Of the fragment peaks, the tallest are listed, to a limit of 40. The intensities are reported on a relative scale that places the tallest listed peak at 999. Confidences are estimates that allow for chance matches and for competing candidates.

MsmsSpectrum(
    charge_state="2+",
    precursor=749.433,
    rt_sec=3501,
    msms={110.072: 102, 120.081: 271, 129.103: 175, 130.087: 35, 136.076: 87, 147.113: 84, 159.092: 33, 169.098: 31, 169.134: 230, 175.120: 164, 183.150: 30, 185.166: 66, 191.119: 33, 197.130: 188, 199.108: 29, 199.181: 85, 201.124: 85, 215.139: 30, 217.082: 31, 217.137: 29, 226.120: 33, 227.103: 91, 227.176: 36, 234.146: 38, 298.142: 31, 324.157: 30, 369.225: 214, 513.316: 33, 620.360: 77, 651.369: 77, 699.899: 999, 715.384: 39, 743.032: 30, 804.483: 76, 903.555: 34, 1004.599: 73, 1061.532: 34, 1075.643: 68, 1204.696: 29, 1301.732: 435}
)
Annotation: 129.103 y1-H2O, 130.087 y1-NH3, 147.113 y1, 169.134 a2, 197.130 b2, 199.108 int. PE-CO, 201.124 int. TV, 215.139 int. IT, 227.103 int. PE, 234.146 y2, 298.142 int. PEA, 324.157 int. PPE, 620.360 y6, 651.369 y13++, 699.899 y14++, 804.483 y8, 903.555 y9, 1004.599 y10, 1075.643 y11, 1204.696 y12, 1301.732 y13
Candidate: VPPEATVAITTALSK
How sure: 99%
Modified residues: none
Calculated mass: 1496.8450 Da
Bonds covered: 10 of 14
From protein: Serine/threonine-protein phosphatase 6 regulatory subunit 2 (PPP6R2, O75170)
Protein's organism: Homo sapiens
Neutral mass: 1496.851 Da

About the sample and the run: Species sampled: Homo sapiens. Fragmentation was carried out by HCD.